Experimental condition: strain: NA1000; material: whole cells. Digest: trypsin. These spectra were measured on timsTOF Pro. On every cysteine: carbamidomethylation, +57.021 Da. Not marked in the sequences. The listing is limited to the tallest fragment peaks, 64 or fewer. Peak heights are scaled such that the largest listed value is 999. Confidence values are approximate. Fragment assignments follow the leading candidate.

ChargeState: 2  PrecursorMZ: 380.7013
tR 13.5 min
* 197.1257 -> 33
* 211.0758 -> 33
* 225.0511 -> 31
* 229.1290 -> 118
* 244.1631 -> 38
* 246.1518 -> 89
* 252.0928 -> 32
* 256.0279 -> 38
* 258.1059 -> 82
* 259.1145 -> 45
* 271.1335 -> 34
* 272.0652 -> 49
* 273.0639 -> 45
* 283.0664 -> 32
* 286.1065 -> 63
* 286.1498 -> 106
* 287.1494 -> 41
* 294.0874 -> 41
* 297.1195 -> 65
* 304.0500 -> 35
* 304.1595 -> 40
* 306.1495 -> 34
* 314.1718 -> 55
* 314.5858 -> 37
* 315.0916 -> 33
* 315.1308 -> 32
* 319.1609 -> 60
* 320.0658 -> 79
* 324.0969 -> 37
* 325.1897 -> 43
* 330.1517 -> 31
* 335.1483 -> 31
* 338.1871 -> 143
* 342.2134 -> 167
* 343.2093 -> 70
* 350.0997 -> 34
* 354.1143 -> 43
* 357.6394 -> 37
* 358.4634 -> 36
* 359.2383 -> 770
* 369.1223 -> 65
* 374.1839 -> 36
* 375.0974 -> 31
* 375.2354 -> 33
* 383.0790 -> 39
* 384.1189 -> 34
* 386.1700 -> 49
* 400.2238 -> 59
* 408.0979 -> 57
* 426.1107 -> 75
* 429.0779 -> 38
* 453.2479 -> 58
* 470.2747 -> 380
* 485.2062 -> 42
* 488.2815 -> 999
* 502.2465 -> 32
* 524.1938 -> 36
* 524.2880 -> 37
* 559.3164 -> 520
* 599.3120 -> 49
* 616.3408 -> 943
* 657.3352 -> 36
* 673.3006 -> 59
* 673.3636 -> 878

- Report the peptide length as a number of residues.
  Residues: 8.

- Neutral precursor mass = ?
  That works out to 759.388 Da: (m/z − 1.00728) × 2.

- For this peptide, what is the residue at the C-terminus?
  It is arginine (R).

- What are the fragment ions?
  - 246.1518: y2 +AR
- 359.2383: y3 +L
- 488.2815: y4 +E
- 559.3164: y5 +A
- 616.3408: y6 +G
- 673.3636: y7 +G
- 229.1290: y2-NH3
- 342.2134: y3-NH3
- 470.2747: y4-H2O
- 599.3120: y6-NH3
- 258.1059: internal-GAE
- 314.1718: internal-AEL
- 315.1308: internal-GGAE

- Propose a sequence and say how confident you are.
  SGGAELAR
Estimated confidence: very strong